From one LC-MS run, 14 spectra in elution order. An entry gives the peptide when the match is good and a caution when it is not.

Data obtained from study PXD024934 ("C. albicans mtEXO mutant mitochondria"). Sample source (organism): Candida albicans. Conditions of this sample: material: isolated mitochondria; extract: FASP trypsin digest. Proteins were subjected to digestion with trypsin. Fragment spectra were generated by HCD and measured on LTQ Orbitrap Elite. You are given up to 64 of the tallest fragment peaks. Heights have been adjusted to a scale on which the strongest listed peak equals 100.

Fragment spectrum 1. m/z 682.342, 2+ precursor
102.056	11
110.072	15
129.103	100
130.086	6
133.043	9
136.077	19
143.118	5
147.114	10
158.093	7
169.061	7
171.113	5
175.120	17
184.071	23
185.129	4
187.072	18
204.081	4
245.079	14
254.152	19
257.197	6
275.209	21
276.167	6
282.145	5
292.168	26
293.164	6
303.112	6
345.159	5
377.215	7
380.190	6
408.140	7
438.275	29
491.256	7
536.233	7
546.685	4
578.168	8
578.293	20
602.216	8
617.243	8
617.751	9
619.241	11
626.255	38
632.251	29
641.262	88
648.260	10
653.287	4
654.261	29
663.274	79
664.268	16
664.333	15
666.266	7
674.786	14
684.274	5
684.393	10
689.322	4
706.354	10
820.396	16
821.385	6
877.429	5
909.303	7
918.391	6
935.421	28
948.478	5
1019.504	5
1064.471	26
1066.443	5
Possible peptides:
- IAC(+57.02)AATQASQNTK (70%)
Ion assignments: y1-H2O+ at 129.103; y1-NH3+ at 130.086; C(cam) immonium at 133.043; y1+ at 147.114; b2+ at 185.129; b3+ at 345.159; y7-NH3++ at 380.190; y8+ at 877.429; y9+ at 948.478; y10+ at 1019.504

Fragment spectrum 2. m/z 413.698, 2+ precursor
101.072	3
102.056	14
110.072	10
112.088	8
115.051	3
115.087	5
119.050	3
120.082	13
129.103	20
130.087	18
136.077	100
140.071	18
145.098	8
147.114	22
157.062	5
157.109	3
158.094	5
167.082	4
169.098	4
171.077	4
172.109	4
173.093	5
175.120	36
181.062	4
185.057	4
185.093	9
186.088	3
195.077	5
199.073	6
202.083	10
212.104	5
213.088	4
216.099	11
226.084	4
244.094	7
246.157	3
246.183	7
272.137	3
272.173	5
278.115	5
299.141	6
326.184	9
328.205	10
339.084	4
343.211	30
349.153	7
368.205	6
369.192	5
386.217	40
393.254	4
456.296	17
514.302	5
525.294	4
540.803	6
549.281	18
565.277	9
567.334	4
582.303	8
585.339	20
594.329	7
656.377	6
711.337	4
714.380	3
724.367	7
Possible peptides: no confident match

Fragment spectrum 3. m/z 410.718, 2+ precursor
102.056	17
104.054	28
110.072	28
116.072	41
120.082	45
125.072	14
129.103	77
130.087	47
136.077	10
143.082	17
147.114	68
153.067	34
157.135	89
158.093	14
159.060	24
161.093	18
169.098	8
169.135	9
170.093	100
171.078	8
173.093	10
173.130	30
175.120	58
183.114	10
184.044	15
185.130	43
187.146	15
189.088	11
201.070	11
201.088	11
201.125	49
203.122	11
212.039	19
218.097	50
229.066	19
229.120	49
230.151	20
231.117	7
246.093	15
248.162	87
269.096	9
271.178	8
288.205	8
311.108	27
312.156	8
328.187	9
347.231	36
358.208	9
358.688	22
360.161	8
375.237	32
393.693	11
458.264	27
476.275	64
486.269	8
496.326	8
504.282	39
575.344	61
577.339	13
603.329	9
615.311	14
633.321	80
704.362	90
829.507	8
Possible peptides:
- NMVEVTK (90%)
Ion assignments: E immonium at 102.056; M immonium at 104.054; y1-H2O+ at 129.103; y1-NH3+ at 130.087; y1+ at 147.114; a2+ at 218.097; b2-NH3+ at 229.066; y2-H2O+ at 230.151; b2+ at 246.093; y2+ at 248.162; int(VEV) at 328.187; y3+ at 347.231; int(MVE) at 360.161; y4-H2O+ at 458.264; y4+ at 476.275; y5+ at 575.344

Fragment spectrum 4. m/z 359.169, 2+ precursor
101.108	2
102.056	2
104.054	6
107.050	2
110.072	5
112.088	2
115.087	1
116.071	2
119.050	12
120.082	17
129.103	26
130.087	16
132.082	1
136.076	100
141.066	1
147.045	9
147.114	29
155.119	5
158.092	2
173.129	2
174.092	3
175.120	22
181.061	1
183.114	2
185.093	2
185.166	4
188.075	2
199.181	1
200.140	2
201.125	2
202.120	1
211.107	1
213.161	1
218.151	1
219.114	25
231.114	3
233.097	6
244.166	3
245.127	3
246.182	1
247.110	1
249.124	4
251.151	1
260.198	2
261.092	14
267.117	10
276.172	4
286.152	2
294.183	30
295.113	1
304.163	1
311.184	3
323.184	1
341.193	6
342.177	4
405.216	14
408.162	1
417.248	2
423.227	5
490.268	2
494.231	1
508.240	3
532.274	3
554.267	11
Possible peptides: no peptide assigned

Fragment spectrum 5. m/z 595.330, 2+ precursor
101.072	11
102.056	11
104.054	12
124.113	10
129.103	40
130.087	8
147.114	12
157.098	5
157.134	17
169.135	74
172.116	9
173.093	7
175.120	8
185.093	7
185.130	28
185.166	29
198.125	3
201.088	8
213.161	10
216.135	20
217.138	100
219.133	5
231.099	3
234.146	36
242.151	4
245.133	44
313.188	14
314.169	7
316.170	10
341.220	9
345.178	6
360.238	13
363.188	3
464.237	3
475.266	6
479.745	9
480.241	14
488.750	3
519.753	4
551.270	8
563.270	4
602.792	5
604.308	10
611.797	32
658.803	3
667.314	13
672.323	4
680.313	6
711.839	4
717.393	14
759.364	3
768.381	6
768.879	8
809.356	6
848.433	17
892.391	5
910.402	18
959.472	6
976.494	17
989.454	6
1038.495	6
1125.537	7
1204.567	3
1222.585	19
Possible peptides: unassigned
Several fragments fit a peptide of similar m/z: VIQMLEDGKR/2 at m/z 594.83, with y1+ at 175.120; b2+ at 213.161; b3+ at 341.220; y3+ at 360.238; y4+ at 475.266; y5+ at 604.308; y6+ at 717.393; y7+ at 848.433; y8+ at 976.494

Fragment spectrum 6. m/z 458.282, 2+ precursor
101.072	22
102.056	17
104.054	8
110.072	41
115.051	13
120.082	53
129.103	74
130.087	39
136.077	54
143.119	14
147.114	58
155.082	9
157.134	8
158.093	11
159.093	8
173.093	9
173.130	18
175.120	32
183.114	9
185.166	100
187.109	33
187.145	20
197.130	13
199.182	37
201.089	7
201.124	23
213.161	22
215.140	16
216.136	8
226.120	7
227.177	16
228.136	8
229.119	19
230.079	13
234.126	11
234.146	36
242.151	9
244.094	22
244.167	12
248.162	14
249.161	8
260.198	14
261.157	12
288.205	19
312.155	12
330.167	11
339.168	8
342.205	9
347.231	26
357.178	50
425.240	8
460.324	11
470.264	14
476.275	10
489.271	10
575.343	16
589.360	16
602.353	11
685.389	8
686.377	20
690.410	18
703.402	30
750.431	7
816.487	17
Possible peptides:
- VLQDLISK (95%)
Ion assignments: Q immonium at 101.072; y1-H2O+ at 129.103; y1-NH3+ at 130.087; y1+ at 147.114; a2+ at 185.166; b2+ at 213.161; y2-H2O+ at 216.136; y2+ at 234.146; int(DLI) at 342.205; y3+ at 347.231; int(LQD) at 357.178; int(LQDL) at 470.264; y5+ at 575.343; y6-H2O+ at 685.389; y6-NH3+ at 686.377; y6+ at 703.402; y7+ at 816.487

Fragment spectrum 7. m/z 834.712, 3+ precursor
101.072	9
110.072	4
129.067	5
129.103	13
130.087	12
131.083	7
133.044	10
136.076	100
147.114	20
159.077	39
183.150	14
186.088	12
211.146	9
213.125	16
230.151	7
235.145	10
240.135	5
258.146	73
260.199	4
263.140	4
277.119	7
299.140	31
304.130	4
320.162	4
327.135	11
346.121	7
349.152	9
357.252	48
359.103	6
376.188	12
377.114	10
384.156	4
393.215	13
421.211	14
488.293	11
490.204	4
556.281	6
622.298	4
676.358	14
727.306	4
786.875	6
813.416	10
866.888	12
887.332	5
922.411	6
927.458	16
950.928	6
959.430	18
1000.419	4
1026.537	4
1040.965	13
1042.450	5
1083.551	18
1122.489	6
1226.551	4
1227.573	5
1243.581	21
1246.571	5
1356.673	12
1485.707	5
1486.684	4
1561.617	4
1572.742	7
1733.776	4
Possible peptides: no peptide assigned
Several fragments fit a peptide of similar m/z: TGVYYGQC(+57.02)SELC(+57.02)GVNHGMMPIK/3 at m/z 834.38, with y1+ at 147.114; b2+ at 159.077; b3+ at 258.146; y2+ at 260.199; y3+ at 357.252; b4+ at 421.211; y4+ at 488.293; y7+ at 813.416; y8+ at 927.458; y11+ at 1243.581; y13+ at 1485.707; y14+ at 1572.742

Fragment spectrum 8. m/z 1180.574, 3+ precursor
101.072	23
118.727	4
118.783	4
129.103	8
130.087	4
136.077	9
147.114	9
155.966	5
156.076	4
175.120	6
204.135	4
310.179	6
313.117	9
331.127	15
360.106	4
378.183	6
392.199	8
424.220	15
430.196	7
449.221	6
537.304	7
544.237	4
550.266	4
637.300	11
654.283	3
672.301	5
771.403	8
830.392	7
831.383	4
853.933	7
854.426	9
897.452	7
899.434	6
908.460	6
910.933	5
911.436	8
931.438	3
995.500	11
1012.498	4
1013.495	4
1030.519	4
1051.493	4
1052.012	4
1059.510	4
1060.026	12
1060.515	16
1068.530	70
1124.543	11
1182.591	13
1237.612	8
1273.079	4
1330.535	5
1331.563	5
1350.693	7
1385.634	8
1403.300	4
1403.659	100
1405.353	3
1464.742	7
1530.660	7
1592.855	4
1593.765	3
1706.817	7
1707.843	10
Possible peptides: no confident match

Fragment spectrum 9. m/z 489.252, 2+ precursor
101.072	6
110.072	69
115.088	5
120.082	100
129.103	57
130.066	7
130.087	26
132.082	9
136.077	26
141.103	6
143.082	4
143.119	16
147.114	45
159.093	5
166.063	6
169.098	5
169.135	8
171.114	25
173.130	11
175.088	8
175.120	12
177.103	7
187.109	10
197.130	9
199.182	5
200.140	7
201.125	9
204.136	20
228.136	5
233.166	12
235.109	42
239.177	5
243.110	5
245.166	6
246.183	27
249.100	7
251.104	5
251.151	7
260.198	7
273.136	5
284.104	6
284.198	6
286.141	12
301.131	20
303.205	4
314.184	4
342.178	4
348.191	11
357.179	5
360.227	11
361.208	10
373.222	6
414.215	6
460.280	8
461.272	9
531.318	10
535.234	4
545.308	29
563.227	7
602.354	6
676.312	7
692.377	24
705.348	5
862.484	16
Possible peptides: unidentified

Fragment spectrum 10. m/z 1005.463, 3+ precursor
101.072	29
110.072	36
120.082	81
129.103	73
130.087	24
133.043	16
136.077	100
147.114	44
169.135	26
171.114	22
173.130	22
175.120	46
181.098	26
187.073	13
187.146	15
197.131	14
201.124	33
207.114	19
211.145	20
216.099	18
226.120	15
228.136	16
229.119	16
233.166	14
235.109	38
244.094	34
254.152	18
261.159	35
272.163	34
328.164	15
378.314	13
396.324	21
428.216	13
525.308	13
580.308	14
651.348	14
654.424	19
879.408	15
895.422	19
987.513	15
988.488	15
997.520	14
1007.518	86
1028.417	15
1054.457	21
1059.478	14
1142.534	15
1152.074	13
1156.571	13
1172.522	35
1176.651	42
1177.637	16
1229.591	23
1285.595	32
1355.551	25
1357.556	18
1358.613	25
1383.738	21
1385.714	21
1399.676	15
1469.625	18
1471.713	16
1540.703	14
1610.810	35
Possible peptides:
- YAVGYC(+57.02)GQEIDQPTFINYDNEYLNK (90%)
Ion assignments: Q immonium at 101.072; F immonium at 120.082; y1-H2O+ at 129.103; y1-NH3+ at 130.087; C(cam) immonium at 133.043; Y immonium at 136.077; y1+ at 147.114; a2+ at 207.114; int(AVG) at 228.136; b2+ at 235.109; y2+ at 261.159; int(GQEI) at 428.216; y7+ at 895.422; b9+ at 1028.417; y19-NH3++ at 1142.534; y9+ at 1172.522; y10+ at 1285.595

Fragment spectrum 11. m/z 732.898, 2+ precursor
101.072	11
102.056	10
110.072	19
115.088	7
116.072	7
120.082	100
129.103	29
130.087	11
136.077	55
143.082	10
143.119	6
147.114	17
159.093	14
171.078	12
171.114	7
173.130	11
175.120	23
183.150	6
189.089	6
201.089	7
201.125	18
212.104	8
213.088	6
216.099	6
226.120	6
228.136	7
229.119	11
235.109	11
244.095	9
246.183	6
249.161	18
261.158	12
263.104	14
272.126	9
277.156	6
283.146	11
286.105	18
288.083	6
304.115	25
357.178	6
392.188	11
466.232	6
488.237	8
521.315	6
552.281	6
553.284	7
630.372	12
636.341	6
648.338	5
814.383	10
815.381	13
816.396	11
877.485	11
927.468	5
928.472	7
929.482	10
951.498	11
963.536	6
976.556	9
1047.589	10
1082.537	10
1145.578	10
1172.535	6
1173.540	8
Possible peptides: no confident match

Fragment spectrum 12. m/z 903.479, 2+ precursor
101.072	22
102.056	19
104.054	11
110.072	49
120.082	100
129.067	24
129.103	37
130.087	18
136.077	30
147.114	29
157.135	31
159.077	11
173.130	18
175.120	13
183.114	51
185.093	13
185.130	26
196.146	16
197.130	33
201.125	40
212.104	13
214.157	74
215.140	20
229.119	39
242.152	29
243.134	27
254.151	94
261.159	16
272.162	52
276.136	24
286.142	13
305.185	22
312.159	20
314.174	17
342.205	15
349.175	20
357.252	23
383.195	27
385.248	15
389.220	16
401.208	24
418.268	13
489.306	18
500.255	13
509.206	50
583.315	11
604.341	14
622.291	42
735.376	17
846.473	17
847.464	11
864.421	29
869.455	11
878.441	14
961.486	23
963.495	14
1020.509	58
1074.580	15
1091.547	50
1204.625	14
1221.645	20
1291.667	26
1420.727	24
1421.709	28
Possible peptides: unassigned

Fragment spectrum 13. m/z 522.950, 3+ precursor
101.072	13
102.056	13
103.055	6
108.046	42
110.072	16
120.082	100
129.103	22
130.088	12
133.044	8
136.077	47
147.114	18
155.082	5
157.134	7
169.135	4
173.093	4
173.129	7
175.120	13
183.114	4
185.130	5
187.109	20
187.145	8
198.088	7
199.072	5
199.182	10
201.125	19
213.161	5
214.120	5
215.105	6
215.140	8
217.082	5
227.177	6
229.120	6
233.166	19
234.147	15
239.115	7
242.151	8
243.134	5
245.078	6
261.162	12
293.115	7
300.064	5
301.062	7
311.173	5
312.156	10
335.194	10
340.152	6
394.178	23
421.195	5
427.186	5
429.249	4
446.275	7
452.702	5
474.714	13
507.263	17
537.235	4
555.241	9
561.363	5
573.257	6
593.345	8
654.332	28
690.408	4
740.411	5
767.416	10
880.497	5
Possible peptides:
- EDIQSLLIFLC(+57.02)SK via the M+1 peak (90%)
Ion assignments: Q immonium at 101.072; a1+ at 102.056; F immonium at 120.082; y1-H2O+ at 129.103; y1-NH3+ at 130.088; C(cam) immonium at 133.044; y1+ at 147.114; a2+ at 217.082; y2+ at 234.147; b2+ at 245.078; b3-H2O+ at 340.152; y3+ at 394.178; int(FLC(+57.02)) at 421.195; y4+ at 507.263; b5-H2O+ at 555.241; b5+ at 573.257; y5+ at 654.332; y6+ at 767.416; y7+ at 880.497

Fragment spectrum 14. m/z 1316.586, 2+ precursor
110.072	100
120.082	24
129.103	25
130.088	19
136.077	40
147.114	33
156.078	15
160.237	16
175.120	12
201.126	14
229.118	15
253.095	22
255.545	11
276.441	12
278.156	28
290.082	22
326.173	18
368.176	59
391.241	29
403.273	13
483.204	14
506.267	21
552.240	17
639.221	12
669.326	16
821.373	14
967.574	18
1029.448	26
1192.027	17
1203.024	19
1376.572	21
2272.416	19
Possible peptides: no reliable match